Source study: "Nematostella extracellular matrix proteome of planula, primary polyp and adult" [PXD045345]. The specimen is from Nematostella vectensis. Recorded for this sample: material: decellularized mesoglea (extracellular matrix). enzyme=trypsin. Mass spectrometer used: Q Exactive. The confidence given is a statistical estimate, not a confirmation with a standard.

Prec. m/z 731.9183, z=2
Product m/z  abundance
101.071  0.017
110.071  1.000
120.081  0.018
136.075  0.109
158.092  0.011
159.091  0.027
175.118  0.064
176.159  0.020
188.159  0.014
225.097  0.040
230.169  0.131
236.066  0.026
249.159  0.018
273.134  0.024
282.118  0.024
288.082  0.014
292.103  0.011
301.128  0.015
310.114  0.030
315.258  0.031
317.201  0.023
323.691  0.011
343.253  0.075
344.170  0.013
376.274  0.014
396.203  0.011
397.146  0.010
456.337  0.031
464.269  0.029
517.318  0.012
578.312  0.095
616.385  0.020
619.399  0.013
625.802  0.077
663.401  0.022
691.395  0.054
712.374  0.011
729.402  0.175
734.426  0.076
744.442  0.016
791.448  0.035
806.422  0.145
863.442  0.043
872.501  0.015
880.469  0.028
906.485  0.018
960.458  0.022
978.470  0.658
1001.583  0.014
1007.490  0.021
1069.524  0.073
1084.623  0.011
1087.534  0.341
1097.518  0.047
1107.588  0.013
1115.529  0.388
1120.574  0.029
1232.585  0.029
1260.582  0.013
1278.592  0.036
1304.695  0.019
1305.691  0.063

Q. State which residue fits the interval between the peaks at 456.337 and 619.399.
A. The gap amounts to 163.062; the matching residue is tyrosine (Y) at residue mass 163.063.

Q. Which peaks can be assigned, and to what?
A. y1 +R = 175.12 | y6 = 729.40 | y8 +YD = 1007.49 | y9 +I = 1120.57 | b1 +(+229.16)-L = 343.25 | b2 +I = 456.34 | b3 +Y = 619.40 | b4 +D = 734.43 | b5 +G = 791.45 | b7 +PL = 1001.58 | y1-NH3 = 158.09 | y2-NH3 = 344.17 | y6-NH3 = 712.37 | b8-H2O = 1084.62 | a1 = 315.26 | immonium Y = 136.08 | immonium W = 159.09 | cleaved tag = 230.17

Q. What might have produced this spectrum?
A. (+229.16)-LIYDGPLTWR
Confidence in the match: very high

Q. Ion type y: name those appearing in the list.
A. y1, y6, y8 and y9.

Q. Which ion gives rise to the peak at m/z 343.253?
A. The annotation at m/z 343.253 is b1, which stands for the first residue (L), charge 1+.

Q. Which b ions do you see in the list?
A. b1, b2, b3, b4, b5 and b7.